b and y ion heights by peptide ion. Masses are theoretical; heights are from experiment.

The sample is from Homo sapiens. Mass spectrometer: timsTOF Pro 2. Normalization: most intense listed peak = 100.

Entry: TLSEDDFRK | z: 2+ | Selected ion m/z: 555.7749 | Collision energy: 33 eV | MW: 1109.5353
| Peak m/z | Abund | assignment |
| :--- | :--- | :--- |
| 215.139 | 71 | b2 |
| 450.282 | 50 | y3 |
| 565.309 | 43 | y4 |
| 680.336 | 71 | y5 |
| 809.379 | 32 | y6 |
| 896.411 | 100 | y7 |
| 1009.495 | 32 | y8 |
$$$$

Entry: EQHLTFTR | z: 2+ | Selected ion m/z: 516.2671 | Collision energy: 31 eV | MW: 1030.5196
| Peak m/z | Abund | assignment |
| :--- | :--- | :--- |
| 423.235 | 81 | y3 |
| 508.251 | 69 | b4 |
| 524.283 | 82 | y4 |
| 609.299 | 78 | b5 |
| 637.367 | 100 | y5 |
| 756.367 | 65 | b6 |
| 774.426 | 93 | y6 |
$$$$

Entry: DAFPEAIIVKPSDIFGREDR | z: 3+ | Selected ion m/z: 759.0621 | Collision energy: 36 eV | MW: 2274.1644
| Peak m/z | Abund | assignment |
| :--- | :--- | :--- |
| 334.140 | 65 | b3 |
| 560.235 | 72 | b5 |
| 596.291 | 61 | y10++ |
| 631.272 | 59 | b6 |
| 709.873 | 87 | y12++ |
| 744.356 | 37 | b7 |
| 766.415 | 67 | y13++ |
| 822.957 | 56 | y14++ |
| 857.440 | 11 | b8 |
| 858.476 | 100 | y15++ |
| 922.997 | 17 | y16++ |
| 971.523 | 74 | y17++ |
$$$$

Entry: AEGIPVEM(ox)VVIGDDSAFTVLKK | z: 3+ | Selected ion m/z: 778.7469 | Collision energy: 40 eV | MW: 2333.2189
| Peak m/z | Abund | assignment |
| :--- | :--- | :--- |
| 258.108 | 91 | b3 |
| 368.242 | 72 | y6++ |
| 504.790 | 92 | y9++ |
| 588.408 | 55 | y5 |
| 647.356 | 100 | y12++ |
| 696.356 | 74 | b7 |
| 735.476 | 48 | y6 |
| 843.392 | 39 | b8 |
| 893.545 | 36 | y8 |
| 942.460 | 61 | b9 |
| 982.524 | 96 | y18++ |
| 1154.613 | 35 | b11 |
| 1180.621 | 48 | y11 |
| 1293.705 | 62 | y12 |
| 1392.773 | 12 | y13 |
$$$$

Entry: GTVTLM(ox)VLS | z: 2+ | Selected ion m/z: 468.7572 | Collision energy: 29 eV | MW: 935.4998
| Peak m/z | Abund | assignment |
| :--- | :--- | :--- |
| 258.145 | 36 | b3 |
| 359.193 | 53 | b4 |
| 578.322 | 100 | y5 |
| 679.370 | 85 | y6 |
| 778.438 | 48 | y7 |
$$$$

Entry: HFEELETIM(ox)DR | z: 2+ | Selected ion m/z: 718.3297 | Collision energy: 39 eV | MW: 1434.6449
| Peak m/z | Abund | assignment |
| :--- | :--- | :--- |
| 285.135 | 61 | b2 |
| 414.177 | 76 | b3 |
| 437.181 | 100 | y3 |
| 543.220 | 64 | b4 |
| 550.265 | 35 | y4 |
| 651.313 | 45 | y5 |
| 656.304 | 71 | b5 |
| 780.356 | 67 | y6 |
| 785.346 | 88 | b6 |
| 886.394 | 52 | b7 |
| 893.440 | 35 | y7 |
| 1022.482 | 71 | y8 |
| 1151.525 | 74 | y9 |
| 1261.541 | 63 | b10 |
| 1298.593 | 54 | y10 |
$$$$

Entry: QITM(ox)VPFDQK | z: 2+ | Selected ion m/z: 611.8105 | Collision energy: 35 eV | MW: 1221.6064
| Peak m/z | Abund | assignment |
| :--- | :--- | :--- |
| 242.150 | 26 | b2 |
| 537.267 | 55 | y4 |
| 634.320 | 81 | y5 |
| 833.423 | 100 | b7 |
| 880.423 | 60 | y7 |
| 981.471 | 61 | y8 |
| 1094.555 | 10 | y9 |
$$$$

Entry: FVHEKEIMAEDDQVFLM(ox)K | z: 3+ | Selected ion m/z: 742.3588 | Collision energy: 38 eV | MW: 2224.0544
| Peak m/z | Abund | assignment |
| :--- | :--- | :--- |
| 294.148 | 16 | y2 |
| 321.174 | 53 | b5++ |
| 384.203 | 50 | b3 |
| 407.232 | 53 | y3 |
| 507.758 | 96 | b8++ |
| 513.246 | 46 | b4 |
| 543.276 | 60 | b9++ |
| 554.301 | 88 | y4 |
| 606.284 | 70 | y10++ |
| 607.797 | 95 | b10++ |
| 641.341 | 18 | b5 |
| 653.369 | 51 | y5 |
| 665.311 | 68 | b11++ |
| 671.805 | 45 | y11++ |
| 722.824 | 54 | b12++ |
| 728.347 | 50 | y12++ |
| 770.383 | 49 | b6 |
| 781.428 | 43 | y6 |
| 786.854 | 52 | b13++ |
| 836.388 | 100 | b14++ |
| 883.467 | 38 | b7 |
| 896.455 | 35 | y7 |
| 921.437 | 62 | y15++ |
| 989.966 | 76 | y16++ |
| 1011.482 | 68 | y8 |
| 1014.508 | 25 | b8 |
| 1039.500 | 35 | y17++ |
| 1085.545 | 65 | b9 |
| 1140.524 | 36 | y9 |
| 1211.561 | 7 | y10 |
| 1214.587 | 23 | b10 |
| 1444.641 | 47 | b12 |
| 1671.768 | 7 | b14 |
$$$$

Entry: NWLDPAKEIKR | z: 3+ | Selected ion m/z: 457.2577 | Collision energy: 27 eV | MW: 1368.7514
| Peak m/z | Abund | assignment |
| :--- | :--- | :--- |
| 301.130 | 25 | b2 |
| 303.214 | 15 | y2 |
| 372.740 | 35 | y6++ |
| 416.298 | 55 | y3 |
| 421.266 | 100 | y7++ |
| 478.780 | 62 | y8++ |
| 529.241 | 28 | b4 |
| 535.322 | 52 | y9++ |
| 545.341 | 33 | y4 |
| 628.362 | 32 | y10++ |
| 673.436 | 60 | y5 |
| 744.473 | 32 | y6 |
| 841.525 | 28 | y7 |
| 956.552 | 24 | y8 |
$$$$

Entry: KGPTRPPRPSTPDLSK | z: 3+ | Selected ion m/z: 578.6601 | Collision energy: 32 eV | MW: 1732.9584
| Peak m/z | Abund | assignment |
| :--- | :--- | :--- |
| 347.229 | 100 | y3 |
| 445.770 | 67 | b8++ |
| 537.812 | 73 | b10++ |
| 540.325 | 45 | b5 |
| 597.828 | 65 | y11++ |
| 694.376 | 75 | b13++ |
| 750.918 | 84 | b14++ |
| 794.434 | 68 | b15++ |
| 803.439 | 82 | y15++ |
| 844.441 | 27 | y8 |
$$$$

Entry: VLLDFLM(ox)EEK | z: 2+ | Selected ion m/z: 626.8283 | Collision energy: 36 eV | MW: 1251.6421
| Peak m/z | Abund | assignment |
| :--- | :--- | :--- |
| 405.198 | 100 | y3 |
| 441.271 | 60 | b4 |
| 552.233 | 33 | y4 |
| 588.339 | 41 | b5 |
| 665.317 | 65 | y5 |
| 701.423 | 38 | b6 |
| 812.386 | 61 | y6 |
| 927.413 | 93 | y7 |
| 977.501 | 69 | b8 |
| 1040.497 | 88 | y8 |
| 1153.581 | 39 | y9 |
$$$$

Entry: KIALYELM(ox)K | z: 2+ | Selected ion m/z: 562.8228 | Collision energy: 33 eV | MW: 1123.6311
| Peak m/z | Abund | assignment |
| :--- | :--- | :--- |
| 242.186 | 82 | b2 |
| 294.148 | 52 | y2 |
| 407.232 | 50 | y3 |
| 426.307 | 35 | b4 |
| 536.275 | 48 | y4 |
| 589.371 | 38 | b5 |
| 699.338 | 51 | y5 |
| 718.413 | 67 | b6 |
| 812.422 | 45 | y6 |
| 831.497 | 100 | b7 |
| 883.459 | 99 | y7 |
| 978.533 | 31 | b8 |
| 996.543 | 65 | y8 |
$$$$